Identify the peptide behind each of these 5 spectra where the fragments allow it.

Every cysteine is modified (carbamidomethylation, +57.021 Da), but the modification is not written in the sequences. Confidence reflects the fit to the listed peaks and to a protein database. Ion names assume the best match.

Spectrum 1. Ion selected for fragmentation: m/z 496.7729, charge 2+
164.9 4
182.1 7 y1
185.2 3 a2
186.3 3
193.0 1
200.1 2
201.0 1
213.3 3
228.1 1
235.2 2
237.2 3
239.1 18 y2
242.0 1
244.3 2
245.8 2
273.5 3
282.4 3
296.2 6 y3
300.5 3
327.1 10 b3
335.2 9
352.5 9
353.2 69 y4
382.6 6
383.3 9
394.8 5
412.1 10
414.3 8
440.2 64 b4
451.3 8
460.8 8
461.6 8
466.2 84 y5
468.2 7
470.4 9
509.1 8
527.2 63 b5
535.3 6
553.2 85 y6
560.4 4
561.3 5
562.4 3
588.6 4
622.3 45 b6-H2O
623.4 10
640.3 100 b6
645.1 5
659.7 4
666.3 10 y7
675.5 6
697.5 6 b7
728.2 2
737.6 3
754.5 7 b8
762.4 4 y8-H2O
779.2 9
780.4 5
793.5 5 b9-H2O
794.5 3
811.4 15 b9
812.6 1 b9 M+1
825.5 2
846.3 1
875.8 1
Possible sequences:
1) VINLSLGGGY - 99%
Stretches of unproven order: V1-N3

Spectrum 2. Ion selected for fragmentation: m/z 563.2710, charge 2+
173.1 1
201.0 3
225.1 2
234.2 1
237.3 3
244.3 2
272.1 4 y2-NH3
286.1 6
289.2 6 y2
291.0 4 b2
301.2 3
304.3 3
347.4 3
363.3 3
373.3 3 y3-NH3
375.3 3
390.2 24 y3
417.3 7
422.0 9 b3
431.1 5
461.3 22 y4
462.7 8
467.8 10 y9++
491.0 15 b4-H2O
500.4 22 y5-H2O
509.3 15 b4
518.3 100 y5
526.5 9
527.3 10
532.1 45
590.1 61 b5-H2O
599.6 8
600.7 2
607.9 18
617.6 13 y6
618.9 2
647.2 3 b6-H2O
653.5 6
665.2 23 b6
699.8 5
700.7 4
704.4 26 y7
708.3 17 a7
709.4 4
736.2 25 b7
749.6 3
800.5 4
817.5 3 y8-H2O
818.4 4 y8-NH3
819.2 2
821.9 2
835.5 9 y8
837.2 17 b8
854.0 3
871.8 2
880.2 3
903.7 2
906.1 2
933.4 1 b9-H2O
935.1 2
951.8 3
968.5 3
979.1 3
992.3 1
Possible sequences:
1) [+27.9949]-YVMSVGATNR - 90%
Stretches of unproven order: N9-R10

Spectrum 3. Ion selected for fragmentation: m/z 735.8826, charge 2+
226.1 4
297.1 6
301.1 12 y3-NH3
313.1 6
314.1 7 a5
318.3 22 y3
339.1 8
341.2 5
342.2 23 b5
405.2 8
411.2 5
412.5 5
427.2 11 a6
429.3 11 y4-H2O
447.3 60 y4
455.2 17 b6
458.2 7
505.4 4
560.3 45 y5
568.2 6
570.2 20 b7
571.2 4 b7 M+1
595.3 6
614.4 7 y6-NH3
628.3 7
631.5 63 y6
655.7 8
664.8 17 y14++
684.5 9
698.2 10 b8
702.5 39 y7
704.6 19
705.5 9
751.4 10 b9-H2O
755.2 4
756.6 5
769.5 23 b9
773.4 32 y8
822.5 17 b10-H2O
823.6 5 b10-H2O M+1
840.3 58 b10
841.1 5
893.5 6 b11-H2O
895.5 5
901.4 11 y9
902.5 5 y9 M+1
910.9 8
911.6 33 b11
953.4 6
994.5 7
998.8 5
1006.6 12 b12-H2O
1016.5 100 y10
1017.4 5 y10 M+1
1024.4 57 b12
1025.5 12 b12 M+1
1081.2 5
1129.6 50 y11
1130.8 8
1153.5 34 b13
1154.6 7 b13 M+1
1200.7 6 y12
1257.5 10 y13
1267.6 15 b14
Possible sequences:
1) AAAGAIDQAAALENGK - 99%
Stretches of unproven order: G15-K16

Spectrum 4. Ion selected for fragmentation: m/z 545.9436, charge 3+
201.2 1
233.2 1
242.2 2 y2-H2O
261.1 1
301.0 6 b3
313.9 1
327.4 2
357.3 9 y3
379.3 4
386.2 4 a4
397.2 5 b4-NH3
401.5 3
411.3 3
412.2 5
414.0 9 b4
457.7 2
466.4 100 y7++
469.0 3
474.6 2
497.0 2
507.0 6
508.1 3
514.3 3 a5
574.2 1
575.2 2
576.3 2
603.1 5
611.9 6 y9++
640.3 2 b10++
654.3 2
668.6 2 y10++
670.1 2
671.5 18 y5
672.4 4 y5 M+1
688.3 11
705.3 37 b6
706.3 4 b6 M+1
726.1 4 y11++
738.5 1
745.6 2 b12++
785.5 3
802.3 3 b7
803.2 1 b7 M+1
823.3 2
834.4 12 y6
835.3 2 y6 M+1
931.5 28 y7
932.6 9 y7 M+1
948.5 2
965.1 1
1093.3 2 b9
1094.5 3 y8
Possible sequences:
1) ANDIQYPYQWPLK - 99%
Stretches of unproven order: A1-N2, P11-L12

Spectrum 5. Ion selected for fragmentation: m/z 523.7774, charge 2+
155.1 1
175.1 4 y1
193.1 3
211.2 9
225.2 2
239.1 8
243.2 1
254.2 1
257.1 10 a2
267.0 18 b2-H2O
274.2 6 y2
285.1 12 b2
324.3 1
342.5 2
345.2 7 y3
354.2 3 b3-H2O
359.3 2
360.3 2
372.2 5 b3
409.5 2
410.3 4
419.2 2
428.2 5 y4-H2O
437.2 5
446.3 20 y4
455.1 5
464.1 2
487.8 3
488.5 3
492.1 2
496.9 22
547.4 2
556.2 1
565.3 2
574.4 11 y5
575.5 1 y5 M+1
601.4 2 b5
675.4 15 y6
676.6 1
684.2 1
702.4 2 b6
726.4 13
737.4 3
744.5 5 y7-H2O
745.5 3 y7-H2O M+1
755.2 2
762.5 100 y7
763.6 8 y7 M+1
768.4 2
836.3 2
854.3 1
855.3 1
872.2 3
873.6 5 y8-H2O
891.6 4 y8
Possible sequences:
1) [+42.0106]-LESTQTAVR - 80%

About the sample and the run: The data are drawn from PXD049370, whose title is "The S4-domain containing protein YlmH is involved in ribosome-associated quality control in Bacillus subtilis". Material from Bacillus subtilis subsp. subtilis str. 168 was analysed. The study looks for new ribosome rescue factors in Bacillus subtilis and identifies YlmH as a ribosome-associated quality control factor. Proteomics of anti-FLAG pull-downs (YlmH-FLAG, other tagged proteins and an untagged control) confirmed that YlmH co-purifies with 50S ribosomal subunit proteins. Enzymatic digestion was performed using trypsin. Instrument used: Q Exactive Plus. MS2 resolution: low (0.5 m/z tolerance).